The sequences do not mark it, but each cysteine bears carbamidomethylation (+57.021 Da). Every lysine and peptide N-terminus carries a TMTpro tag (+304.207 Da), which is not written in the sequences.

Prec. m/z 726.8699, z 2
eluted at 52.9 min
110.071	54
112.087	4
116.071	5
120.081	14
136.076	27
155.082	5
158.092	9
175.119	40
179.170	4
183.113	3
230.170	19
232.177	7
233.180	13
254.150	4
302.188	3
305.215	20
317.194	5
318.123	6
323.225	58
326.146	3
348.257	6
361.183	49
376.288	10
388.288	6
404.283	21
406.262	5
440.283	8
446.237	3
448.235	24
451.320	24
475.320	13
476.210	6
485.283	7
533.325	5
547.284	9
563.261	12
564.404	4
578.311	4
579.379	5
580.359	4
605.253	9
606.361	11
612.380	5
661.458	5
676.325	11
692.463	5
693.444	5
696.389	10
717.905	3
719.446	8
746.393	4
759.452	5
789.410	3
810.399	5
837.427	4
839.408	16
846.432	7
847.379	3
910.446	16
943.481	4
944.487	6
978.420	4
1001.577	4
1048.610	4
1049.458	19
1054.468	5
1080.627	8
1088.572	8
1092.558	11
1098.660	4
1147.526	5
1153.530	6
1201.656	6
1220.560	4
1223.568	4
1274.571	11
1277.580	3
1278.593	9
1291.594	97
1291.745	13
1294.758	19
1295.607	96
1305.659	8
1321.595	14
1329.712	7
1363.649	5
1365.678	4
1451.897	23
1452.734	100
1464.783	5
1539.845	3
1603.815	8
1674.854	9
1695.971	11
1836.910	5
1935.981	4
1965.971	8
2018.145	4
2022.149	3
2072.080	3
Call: VAMLEEN(deam)GER [very high]
Theoretical neutral mass: 1451.7251 Da | Error: +0.1 ppm | Cleavages seen: 8 of 9 | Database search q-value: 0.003 | Source protein: NudC domain containing 3 (Nudcd3, A0A8I6A4I4) | Location: 228-237 | Species: Rattus norvegicus | Observed mass: 1451.725 Da
Explained peaks: 112.087 (imm. R-NH3) | 158.092 (y1-NH3) | 175.119 (y1) | 305.215 (intact tag) | 361.183 (y3) | 376.288 (a1) | 404.283 (b1) | 475.320 (b2) | 476.210 (y4) | 605.253 (y5) | 606.361 (b3) | 719.446 (b4) | 847.379 (y7) | 978.420 (y8) | 1049.458 (y9) | 1092.558 (b7) | 1452.734 (precursor)

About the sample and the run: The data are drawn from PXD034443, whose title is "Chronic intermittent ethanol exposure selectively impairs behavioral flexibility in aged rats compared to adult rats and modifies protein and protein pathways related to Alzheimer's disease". Sampled organism(s): Rattus norvegicus. Conditions of this sample: material: hippocampus; time: aged (70 weeks old at start); tmt mix: ethanol gavage and water gavage rats; fraction: 13. Proteolysis was carried out with trypsin. Mass spectrometer: Q Exactive HF.